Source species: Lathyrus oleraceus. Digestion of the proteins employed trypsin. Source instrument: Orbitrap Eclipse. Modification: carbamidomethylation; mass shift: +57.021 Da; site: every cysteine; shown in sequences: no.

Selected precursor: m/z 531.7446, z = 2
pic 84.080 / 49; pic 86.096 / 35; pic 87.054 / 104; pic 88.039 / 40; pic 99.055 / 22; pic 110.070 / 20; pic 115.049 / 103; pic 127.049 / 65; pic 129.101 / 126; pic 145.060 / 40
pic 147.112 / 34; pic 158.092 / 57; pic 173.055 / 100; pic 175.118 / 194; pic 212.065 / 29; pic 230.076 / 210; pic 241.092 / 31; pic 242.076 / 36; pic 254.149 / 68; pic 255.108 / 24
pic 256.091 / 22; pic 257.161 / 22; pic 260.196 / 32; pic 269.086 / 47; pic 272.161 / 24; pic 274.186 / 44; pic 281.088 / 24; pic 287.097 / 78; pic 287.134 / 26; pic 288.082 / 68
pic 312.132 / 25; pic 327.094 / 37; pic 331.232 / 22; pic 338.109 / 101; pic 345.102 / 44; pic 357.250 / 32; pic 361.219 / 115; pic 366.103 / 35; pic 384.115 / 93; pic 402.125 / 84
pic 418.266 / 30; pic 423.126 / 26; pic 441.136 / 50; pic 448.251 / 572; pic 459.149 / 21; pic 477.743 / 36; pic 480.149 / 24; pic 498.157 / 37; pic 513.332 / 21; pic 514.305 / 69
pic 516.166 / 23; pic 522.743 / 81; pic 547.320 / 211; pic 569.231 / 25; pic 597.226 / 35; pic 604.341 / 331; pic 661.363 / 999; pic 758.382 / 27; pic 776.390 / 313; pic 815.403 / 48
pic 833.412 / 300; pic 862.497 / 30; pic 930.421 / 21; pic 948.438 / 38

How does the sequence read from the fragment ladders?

Neutral precursor mass: 1061.475 Da, from m/z 531.7446 at charge 2+.

Starting from water plus a proton (19.018), the y series reads from the C-terminus:
y1 175.118: +156.100 = R
y2 274.186: +99.068 = V
y3 361.219: +87.033 = S
y4 448.251: +87.032 = S
y5 547.320: +99.069 = V
y6 604.341: +57.021 = G
y7 661.363: +57.022 = G
y8 776.390: +115.027 = D
y9 833.412: +57.022 = G
y10 948.438: +115.026 = D
Subtract the last y ion from the whole peptide (MH+): 114.04 = tentatively N, or G + G

b ions: N-terminus first, starting mass one proton (1.007):
b 115.049: +114.042 = tentatively N, or G + G
b 230.076: +115.027 = D
b 287.097: +57.021 = G
b 402.125: +115.028 = D
b 459.149: +57.024 = G
b 516.166: +57.017 = G

What the steps support is (114.042 Da)DGDGGVSSVR; they leave the rest open.

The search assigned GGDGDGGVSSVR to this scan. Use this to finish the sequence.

GG weighs 114.043, for the gap of 114.042.
Peptide mass: 1061.474 Da (calculated).

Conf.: firm
Ions assigned: a2 (87.054); imm. D (88.039); b2 (115.049); GD-CO internal (145.060); y1-NH3 (158.092); GD internal (173.055); y1 (175.118); b3-H2O (212.065); b3 (230.076); y2-NH3 (257.161); b4-H2O (269.086); y2 (274.186); b4 (287.097); DGD internal (288.082); GDGD internal (345.102); y3 (361.219); b5-H2O (384.115); b5 (402.125); b6-H2O (441.136); y4 (448.251); b6 (459.149); b7-H2O (498.157); b7 (516.166); p-H2O++ (522.743); y5 (547.320); b8-H2O (597.226); y6 (604.341); y7 (661.363); y8-H2O (758.382); y8 (776.390); y9-H2O (815.403); y9 (833.412); y10-H2O (930.421); y10 (948.438)